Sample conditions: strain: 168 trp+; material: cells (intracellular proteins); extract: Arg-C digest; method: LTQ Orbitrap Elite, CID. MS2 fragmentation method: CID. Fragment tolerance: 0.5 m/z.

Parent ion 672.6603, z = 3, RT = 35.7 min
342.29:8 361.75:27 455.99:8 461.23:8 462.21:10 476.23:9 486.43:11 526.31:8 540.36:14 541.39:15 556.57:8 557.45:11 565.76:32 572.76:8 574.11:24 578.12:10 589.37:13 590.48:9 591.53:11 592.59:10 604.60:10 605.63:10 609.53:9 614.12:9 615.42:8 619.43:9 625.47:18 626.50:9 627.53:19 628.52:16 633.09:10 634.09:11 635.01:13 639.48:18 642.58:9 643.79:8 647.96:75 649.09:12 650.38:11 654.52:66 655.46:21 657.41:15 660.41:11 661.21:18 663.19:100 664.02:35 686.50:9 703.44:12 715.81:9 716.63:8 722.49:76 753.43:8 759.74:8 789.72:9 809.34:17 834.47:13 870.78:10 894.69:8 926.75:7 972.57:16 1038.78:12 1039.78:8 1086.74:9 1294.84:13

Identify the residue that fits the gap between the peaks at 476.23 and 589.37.
Observed difference: 113.14. Matching residue: leucine or isoleucine (L/I). Residue mass: 113.08.

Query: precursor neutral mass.
With 1.00728 as the proton mass, (m/z − 1.00728) × 3 = 2014.959 Da.

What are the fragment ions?
y6++ at 361.75; b4 at 476.23; b5 at 589.37; b10++ at 604.60; y5 at 625.47; y5 isotope at 626.50; b11++ at 647.96; y11++ at 657.41; b6-NH3 at 686.50; b6 at 703.44; y6 at 722.49; b14++ at 789.72; y7 at 809.34; y8 at 972.57; b11 at 1294.84

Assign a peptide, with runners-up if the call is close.
KAYLLNPEDYSPGETYR
Confidence in the match: very high, 99%

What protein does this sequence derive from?
Uncharacterized protein YfhH (yfhH, O31576), residues 47 to 63.

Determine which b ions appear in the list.
b4, b5, b6, b10, b11 and b14.

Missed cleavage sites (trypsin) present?
1 skipped, after K1.

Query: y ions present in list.
y5, y6, y7, y8 and y11.